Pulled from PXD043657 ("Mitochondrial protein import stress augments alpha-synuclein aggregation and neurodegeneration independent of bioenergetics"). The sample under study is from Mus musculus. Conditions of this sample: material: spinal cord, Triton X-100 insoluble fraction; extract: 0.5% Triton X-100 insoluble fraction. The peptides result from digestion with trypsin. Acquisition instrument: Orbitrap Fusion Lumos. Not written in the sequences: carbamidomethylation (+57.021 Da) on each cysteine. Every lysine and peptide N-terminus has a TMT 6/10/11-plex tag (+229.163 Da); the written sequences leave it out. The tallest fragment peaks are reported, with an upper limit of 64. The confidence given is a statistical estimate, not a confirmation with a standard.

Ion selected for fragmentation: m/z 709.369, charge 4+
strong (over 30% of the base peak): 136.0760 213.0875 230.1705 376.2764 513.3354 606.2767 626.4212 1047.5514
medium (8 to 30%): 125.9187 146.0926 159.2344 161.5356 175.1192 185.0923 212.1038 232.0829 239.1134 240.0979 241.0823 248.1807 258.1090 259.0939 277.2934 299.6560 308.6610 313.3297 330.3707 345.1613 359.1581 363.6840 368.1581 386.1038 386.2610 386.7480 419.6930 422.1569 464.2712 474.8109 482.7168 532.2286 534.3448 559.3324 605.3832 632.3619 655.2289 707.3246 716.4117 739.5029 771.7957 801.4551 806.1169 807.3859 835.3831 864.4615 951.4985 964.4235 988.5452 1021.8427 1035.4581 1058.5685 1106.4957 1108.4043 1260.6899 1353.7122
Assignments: 136.08: imm. Y; 230.17: tag ion; 359.16: internal TQE; 376.28: y1; 422.16: internal YEE; 513.34: y2; 606.28: b3; 626.42: y3; 707.32: b4; 739.50: y4; 807.39: a5; 835.38: b5; 964.42: b6; 1035.46: b7; 1106.50: b8
Best hit: ESCTQEAAALQQQYEEILHK 0.99
Modified residues: only the fixed ones
Elemental formula: C116[13C]8H198N30[15N]2O41S
Calculated monoisotopic mass: 2833.4322 Da
Matched intensity: 43%
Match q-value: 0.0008
Measured neutral mass: 2833.447 Da
Residues the ladder does not order: E1-C3, A9-E16